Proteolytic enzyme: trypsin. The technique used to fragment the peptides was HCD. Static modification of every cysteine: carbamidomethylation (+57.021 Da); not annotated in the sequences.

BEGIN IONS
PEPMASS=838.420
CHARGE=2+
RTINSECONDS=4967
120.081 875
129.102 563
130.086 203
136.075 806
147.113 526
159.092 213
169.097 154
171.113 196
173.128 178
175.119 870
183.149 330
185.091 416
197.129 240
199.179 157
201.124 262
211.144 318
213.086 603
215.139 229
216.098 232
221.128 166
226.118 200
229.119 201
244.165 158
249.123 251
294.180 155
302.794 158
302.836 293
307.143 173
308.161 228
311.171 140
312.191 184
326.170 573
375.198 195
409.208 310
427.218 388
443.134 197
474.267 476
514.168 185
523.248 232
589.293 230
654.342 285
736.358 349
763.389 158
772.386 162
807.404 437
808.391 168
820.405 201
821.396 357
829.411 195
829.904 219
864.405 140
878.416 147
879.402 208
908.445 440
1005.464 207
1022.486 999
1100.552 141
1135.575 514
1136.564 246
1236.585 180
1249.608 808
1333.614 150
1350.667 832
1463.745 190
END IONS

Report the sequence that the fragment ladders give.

The 2+ precursor ion, m/z 838.420, has neutral mass 1674.825 Da.

y ladder from the C-terminus, baseline water + proton = 19.018:
y1 175.119: +156.101 = R
y3 375.198: +200.079 = perhaps A + E (order unknown)
y4 474.267: +99.069 = V
y5 589.293: +115.026 = D
y6 736.358: +147.065 = F
y7 807.404: +71.046 = A
y8 908.445: +101.041 = T
y9 1022.486: +114.041 = N
y10 1135.575: +113.089 = L/I
y11 1249.608: +114.033 = N
y12 1350.667: +101.059 = T
y13 1463.745: +113.078 = L/I
Remainder from the last y ion to MH+: 212.09 = perhaps D + P (order unknown)

The b-ion series, read from the N-terminus, with a start of 1.007 (one proton):
b2 213.086: +212.079 = perhaps D + P (order unknown)
b3 326.170: +113.084 = L/I
b4 427.218: +101.048 = T
b6 654.342: +227.124 = perhaps A + R, or L/I + N, or Q + V (order unknown)

That gives <212.079>LTNLNTAFDV<200.079>R; these steps do not settle the rest. Each L may be isoleucine.

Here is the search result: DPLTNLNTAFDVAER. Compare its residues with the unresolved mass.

DP accounts for the 212.079 gap (calc. 212.080).
AE accounts for the 200.079 gap (calc. 200.080).
Calculated mass 1674.821 Da; observed 1674.825 Da.

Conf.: high
Marked peaks: y1 175.119; y3 375.198; y4 474.267; y5 589.293; y6 736.358; y7 807.404; y8 908.445; y9 1022.486; y10 1135.575; y11 1249.608; y12 1350.667; y13 1463.745; b2 213.086; b3 326.170; b4 427.218; b6 654.342; y9-17 1005.464; y14-17(2+) 772.386; b3-18 308.161; b4-18 409.208; b5-18 523.248; a2 185.091; precursor-18(2+) 829.411; precursor-17(2+) 829.904; internal-VA 171.113; internal-PL-28 183.149; internal-LT-18 197.129; internal-PL 211.144; internal-LT 215.139; internal-TN 216.098; internal-PLT-18 294.180; internal-PLT 312.191; imm F 120.081